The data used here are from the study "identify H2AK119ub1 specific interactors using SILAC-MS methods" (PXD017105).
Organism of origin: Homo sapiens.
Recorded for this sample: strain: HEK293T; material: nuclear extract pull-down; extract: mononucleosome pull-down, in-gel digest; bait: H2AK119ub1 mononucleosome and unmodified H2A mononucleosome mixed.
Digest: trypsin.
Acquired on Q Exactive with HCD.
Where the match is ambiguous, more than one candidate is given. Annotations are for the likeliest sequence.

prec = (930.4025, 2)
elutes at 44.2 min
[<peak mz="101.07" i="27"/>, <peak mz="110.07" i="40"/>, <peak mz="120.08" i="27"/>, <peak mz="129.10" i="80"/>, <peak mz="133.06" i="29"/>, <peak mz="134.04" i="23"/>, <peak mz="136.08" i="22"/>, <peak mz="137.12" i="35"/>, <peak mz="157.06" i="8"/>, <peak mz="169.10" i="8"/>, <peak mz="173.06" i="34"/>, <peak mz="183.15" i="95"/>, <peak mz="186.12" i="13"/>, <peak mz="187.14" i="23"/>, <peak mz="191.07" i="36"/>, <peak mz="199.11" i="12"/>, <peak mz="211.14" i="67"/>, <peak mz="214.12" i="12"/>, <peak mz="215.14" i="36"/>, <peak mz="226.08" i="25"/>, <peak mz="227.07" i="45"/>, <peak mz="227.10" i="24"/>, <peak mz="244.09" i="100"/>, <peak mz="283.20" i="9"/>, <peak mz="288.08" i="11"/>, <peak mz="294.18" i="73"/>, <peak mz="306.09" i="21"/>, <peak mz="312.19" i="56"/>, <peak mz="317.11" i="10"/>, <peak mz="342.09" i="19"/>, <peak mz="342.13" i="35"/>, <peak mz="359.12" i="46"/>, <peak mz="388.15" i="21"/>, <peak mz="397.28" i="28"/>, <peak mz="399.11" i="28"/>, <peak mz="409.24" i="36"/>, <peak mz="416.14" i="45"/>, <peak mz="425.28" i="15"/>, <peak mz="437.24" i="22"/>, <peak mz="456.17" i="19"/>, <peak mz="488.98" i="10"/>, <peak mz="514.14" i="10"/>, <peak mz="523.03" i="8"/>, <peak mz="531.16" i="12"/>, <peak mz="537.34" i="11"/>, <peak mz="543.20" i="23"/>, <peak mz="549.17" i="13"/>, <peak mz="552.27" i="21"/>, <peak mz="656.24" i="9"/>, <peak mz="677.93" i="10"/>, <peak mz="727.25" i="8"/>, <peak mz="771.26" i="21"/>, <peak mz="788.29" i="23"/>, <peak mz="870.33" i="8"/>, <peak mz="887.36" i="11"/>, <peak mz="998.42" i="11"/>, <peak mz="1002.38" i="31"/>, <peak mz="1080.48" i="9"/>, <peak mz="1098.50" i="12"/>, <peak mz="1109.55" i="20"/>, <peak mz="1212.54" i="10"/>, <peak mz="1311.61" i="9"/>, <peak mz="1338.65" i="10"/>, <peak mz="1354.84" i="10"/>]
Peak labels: 134.04 (y1); 191.07 (y2); 306.09 (y3); 549.17 (y5); 215.14 (b2); 312.19 (b3); 425.28 (b4); 1098.50 (b10); 1212.54 (b11); 1311.61 (b12); 173.06 (y2-H2O); 288.08 (y3-H2O); 416.14 (y4-H2O); 531.16 (y5-H2O); 294.18 (b3-H2O); 1080.48 (b10-H2O); 187.14 (a2); 397.28 (a4); 317.11 (int DNS); 342.13 (int PED); 359.12 (int EDN); 409.24 (int TPLP); 437.24 (int PLPE); 456.17 (int PEDN); 543.20 (int PEDNS); 552.27 (int PLPED); 101.07 (immonium Q)
Possible peptides:
#1 LTPLPEDNSMNVDQDGD, confident
Mods: none
Formula: C75H118N20O33S
Order not fixed by the main ion series: L1-T2, P5-M10, D13-Q14